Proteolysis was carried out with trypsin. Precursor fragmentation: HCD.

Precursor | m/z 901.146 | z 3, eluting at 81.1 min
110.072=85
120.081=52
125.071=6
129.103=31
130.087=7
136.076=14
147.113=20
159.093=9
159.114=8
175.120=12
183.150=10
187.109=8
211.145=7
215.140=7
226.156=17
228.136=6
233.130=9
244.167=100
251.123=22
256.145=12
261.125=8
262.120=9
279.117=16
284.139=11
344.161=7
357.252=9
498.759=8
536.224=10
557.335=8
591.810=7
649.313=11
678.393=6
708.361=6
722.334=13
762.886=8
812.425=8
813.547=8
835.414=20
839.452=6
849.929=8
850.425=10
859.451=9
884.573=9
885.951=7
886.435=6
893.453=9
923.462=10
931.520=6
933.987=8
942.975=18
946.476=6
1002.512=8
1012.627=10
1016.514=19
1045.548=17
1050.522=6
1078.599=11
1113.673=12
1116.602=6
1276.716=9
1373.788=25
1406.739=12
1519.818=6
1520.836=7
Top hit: VSPWHDIPLHLGDGVFNFIAEIPK, probability 0.99
Mods: none
Elemental formula: C129H189N31O33
Calculated monoisotopic mass: 2700.4064 Da
Bonds covered: 16 of 23
Assigned peaks:
147.113 → y1
244.167 → y2
357.252 → y3
557.335 → y5
1078.599 → y9
1406.739 → y13
1519.818 → y14
1116.602 → y20++
187.109 → b2
722.334 → b6
835.414 → b7
1045.548 → b9
591.810 → b10++
762.886 → b14++
812.425 → b15++
885.951 → b16++
942.975 → b17++
1016.514 → b18++
129.103 → y1-H2O
130.087 → y1-NH3
226.156 → y2-H2O
159.114 → a2
183.150 → IP-CO internal
211.145 → IP internal
256.145 → PW-CO internal
262.120 → FN internal
284.139 → PW internal
649.313 → PWHDI internal
110.072 → imm. H
120.081 → imm. F
159.093 → imm. W